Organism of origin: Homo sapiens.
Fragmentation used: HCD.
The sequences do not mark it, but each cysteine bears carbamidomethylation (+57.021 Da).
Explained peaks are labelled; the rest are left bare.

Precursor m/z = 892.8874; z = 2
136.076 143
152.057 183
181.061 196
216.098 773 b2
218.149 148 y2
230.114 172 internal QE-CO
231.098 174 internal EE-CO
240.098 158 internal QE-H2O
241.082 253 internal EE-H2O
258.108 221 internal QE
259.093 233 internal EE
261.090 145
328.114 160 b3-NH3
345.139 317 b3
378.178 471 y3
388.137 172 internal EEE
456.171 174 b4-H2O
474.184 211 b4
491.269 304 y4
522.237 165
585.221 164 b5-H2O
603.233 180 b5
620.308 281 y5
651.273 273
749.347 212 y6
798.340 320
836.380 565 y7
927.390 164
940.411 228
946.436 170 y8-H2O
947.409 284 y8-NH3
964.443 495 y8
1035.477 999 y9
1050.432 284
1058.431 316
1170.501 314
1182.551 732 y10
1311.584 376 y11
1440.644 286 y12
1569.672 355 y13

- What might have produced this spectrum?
  SQEEEFAQSEELCAK
Probability: 99%